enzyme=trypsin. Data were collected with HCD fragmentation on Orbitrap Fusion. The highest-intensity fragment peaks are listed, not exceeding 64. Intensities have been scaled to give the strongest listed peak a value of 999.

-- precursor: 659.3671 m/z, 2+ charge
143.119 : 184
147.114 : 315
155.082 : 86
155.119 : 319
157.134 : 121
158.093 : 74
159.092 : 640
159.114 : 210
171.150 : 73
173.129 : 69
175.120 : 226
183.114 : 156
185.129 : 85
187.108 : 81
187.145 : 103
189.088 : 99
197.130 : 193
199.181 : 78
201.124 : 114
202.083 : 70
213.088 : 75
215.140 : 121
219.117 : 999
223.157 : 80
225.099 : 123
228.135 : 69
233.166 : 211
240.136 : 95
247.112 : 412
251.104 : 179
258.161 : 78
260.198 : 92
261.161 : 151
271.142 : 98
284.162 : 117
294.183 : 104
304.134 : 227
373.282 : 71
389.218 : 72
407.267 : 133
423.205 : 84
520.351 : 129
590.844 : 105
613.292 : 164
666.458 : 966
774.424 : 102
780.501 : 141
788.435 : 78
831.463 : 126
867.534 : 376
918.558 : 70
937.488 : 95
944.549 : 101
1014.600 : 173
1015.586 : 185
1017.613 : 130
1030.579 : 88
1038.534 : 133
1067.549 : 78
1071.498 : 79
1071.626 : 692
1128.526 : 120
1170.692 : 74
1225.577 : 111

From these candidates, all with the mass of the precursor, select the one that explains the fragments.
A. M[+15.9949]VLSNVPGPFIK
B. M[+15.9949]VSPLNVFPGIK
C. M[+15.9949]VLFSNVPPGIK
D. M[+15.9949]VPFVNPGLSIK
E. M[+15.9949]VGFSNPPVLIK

E
The number of matched b and y ions is 6 for A, 5 for B, 5 for C, 5 for D and 11 for E.

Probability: 0.99
Annotated peaks: 219.117 a2 | 666.458 y6 | 1071.626 y10 | 247.112 b2 | 867.534 y8 | 147.114 y1 | 304.134 b3 | 197.130 internal PV | 1014.600 y9 | 183.114 b2-CH4SO | 780.501 y7 | 407.267 internal PPVL | 520.351 internal PPVLI | 294.183 internal PPV | 240.136 b3-CH4SO | 260.198 y2 | 1170.692 y11 | 373.282 y3 | 202.083 internal SN